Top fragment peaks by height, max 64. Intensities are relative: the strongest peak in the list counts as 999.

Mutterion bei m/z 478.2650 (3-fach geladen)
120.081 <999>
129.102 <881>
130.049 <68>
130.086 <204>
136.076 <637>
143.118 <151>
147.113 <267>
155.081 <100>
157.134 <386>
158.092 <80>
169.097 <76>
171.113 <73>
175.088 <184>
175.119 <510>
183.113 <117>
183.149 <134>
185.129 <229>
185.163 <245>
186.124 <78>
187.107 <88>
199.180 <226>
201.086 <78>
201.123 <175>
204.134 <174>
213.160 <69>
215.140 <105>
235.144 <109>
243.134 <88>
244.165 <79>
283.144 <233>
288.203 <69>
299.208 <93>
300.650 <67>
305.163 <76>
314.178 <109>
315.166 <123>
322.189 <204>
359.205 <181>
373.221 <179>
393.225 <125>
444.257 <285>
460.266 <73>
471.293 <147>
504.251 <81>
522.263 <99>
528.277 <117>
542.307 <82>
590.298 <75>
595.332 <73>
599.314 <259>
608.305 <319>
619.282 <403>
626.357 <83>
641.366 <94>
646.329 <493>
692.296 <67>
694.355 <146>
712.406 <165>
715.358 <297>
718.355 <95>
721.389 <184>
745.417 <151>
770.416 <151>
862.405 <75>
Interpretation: KQAEAALIEFQGK
Confidence in the match: almost certain, 99%
Molecular formula: C64H105N17O20
Calculated monoisotopic mass: 1431.7722 Da
Share of listed intensity explained: 35%
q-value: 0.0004
Measured neutral mass: 1431.773 Da
Order taken from the database: K1-A5, E9-Q11
Peaks accounted for: 120.081 = b(2)-H2O++, 129.102 = y(1)-H2O+, 130.086 = y(1)-NH3+, 147.113 = y(1)+, 186.124 = y(2)-H2O+, 187.107 = y(2)-NH3+, 204.134 = y(2)+, 315.166 = y(3)-NH3+, 444.257 = y(8)-H2O++, 528.277 = b(5)+, 590.298 = y(5)-H2O+, 599.314 = b(6)+, 608.305 = y(5)+, 712.406 = b(7)+, 721.389 = y(6)+

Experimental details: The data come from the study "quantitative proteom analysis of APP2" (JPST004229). Sample species: Arabidopsis thaliana. enzyme=trypsin. Run on Orbitrap Exploris 480, fragmented with HCD.